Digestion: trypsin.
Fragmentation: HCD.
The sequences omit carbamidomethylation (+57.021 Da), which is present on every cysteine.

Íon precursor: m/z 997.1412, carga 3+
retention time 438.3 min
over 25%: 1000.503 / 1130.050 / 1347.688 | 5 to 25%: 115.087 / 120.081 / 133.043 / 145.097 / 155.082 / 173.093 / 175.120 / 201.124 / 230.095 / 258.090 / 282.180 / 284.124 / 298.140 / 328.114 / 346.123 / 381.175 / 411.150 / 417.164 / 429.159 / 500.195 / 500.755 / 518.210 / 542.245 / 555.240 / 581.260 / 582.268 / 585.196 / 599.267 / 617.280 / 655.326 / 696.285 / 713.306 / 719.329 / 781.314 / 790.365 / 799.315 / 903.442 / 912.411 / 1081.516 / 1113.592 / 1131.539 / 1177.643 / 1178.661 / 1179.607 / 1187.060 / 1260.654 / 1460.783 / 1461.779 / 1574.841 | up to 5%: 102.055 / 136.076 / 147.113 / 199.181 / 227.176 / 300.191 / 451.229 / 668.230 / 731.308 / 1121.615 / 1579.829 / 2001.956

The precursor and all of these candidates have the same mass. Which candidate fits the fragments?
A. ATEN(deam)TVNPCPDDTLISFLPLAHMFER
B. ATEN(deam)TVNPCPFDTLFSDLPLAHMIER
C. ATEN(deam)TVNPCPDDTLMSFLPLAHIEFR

Choice A, ATEN(deam)TVNPCPDDTLISFLPLAHMFER. Number of matched b and y ions: 20 for A, 9 for B and 11 for C.

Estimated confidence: almost certain
Assignments:
y8	1000.503
y19^2	1130.050
y11	1347.688
int PC	258.090
y9	1113.592
immonium F	120.081
y8^2	500.755
y5	719.329
b6-H2O	599.267
y10	1260.654
int PDD	328.114
y12 isotope	1461.779
y12	1460.783
y4	582.268
int PLA	282.180
int PCPDD	585.196
y1	175.120
b5	518.210
b2-H2O	155.082
y6	790.365
int PDDT	429.159
int TEN(deam)	346.123
int PDDTL	542.245
b5-H2O	500.195
int PC-CO	230.095
y20^2	1187.060
b3-H2O	284.124
b7-H2O	713.306
b6	617.280
int PDDTLI	655.326
int TV	201.124
immonium C(cam)	133.043
y18^2	1081.516
b2	173.093
y7	903.442
b4	417.164
a2	145.097
int LI	227.176
immonium E	102.055
y3	451.229
b7	731.308
int LI-CO	199.181